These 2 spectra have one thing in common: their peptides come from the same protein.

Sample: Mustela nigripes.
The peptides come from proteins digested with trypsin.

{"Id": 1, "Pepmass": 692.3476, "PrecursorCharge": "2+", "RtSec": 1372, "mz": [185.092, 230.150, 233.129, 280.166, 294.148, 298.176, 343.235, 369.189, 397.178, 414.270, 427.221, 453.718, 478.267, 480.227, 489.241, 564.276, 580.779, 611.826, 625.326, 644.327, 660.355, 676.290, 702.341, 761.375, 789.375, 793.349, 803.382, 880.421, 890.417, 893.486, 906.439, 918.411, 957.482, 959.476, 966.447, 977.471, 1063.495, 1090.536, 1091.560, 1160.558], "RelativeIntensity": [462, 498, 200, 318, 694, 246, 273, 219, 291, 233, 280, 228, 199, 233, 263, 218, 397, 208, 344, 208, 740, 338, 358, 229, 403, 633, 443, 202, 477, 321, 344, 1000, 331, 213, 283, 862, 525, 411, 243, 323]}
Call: PSLEHNDIALM(ox)K
Estimated probability: 0.99
Peak assignments: 294.148 = y2; 478.267 = y4; 957.482 = y8; 185.092 = b2; 298.176 = b3; 427.221 = b4; 564.276 = b5; 793.349 = b7; 397.178 = b7++; 906.439 = b8; 453.718 = b8++; 977.471 = b9; 489.241 = b9++; 1090.536 = b10; 230.150 = y2-CH4SO; 343.235 = y3-CH4SO; 414.270 = y4-CH4SO; 893.486 = y8-CH4SO; 280.166 = b3-H2O; 480.227 = b9-H2O++; 660.355 = prec-CH4SO++

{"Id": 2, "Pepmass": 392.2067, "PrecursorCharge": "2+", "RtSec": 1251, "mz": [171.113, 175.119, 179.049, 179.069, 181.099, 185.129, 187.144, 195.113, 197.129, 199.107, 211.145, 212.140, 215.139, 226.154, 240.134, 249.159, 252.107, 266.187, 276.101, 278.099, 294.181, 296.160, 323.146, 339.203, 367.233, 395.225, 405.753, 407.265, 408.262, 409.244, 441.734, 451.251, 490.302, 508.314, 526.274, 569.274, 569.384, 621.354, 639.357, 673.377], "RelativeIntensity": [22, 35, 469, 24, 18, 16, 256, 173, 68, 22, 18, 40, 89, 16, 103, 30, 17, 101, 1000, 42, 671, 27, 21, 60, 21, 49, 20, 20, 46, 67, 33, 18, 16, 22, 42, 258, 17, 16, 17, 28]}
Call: ITPPVPC(cam)
Estimated probability: 0.85
Peak assignments: 179.049 = y1; 276.101 = y2; 569.274 = y5; 215.139 = b2; 409.244 = b4; 508.314 = b5; 197.129 = b2-H2O; 294.181 = b3-H2O; 490.302 = b5-H2O; 187.144 = a2; 171.113 = int TP-CO; 181.099 = int TP-H2O; 195.113 = int PP; 199.107 = int TP; 296.160 = int TPP; 395.225 = int TPPV

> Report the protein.
Acrosin (ACR, M3XRX2, Mustela putorius).

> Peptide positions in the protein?
PSLEHNDIALMK (137-148), ITPPVPC (149-155).

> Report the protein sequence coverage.
The protein has 413 residues and they cover 19 of them (5%).